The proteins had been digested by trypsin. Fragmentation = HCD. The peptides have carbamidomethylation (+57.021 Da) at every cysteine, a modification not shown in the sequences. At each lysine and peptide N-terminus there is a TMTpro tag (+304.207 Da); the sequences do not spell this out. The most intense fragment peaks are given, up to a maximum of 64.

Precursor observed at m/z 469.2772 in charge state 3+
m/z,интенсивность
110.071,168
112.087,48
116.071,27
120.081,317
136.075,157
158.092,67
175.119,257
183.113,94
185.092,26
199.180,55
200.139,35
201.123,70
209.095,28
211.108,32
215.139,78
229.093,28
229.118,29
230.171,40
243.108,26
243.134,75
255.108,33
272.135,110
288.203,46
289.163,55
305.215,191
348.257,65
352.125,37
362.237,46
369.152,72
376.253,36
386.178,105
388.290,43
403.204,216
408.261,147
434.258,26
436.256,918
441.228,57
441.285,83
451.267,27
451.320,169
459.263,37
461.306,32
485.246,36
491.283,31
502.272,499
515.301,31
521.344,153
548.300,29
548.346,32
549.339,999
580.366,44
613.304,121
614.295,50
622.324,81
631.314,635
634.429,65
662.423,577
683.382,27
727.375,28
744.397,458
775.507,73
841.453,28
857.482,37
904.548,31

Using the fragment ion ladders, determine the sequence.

The precursor is at m/z 469.2772, its charge is 3+, and its neutral mass is 1404.810 Da.

y ions read from the C-terminal end; the starting point is water plus a proton (19.018):
y1 175.119: +156.101 = R
y2 289.163: +114.044 = N
y3 403.204: +114.041 = N
y4 502.272: +99.068 = V
y5 631.314: +129.042 = E
y6 744.397: +113.083 = L/I
y7 857.482: +113.085 = L/I
Final y -> MH+: 548.34 = tentatively F + P, or L/I + M, after taking off the terminal +304.21, order unknown

The b-ion series, read from the N-terminus, with a start of 1.007 (one proton):
b1 436.256: +435.249 = M with the terminal +304.21
b2 549.339: +113.083 = L/I
b3 662.423: +113.084 = L/I
b4 775.507: +113.084 = L/I
b5 904.548: +129.041 = E

So the match is MILLEVNNR, and its mass works out to 1404.808 Da. These steps cannot tell L from I.

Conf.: 99%
Labelled peaks: {"y1": 175.119, "y2": 289.163, "y3": 403.204, "y4": 502.272, "y5": 631.314, "y6": 744.397, "y7": 857.482, "b1": 436.256, "b2": 549.339, "b3": 662.423, "b4": 775.507, "b5": 904.548, "y1-NH3": 158.092, "y2-NH3": 272.135, "y3-NH3": 386.178, "y4-NH3": 485.246, "y5-H2O": 613.304, "y5-NH3": 614.295, "y6-NH3": 727.375, "a1": 408.261, "a2": 521.344, "a3": 634.429, "EV-CO internal": 201.123, "EV-H2O internal": 211.108, "LE-CO internal": 215.139, "NN internal": 229.093, "EV internal": 229.118, "LE internal": 243.134, "immonium R-NH3": 112.087, "whole tag": 305.215}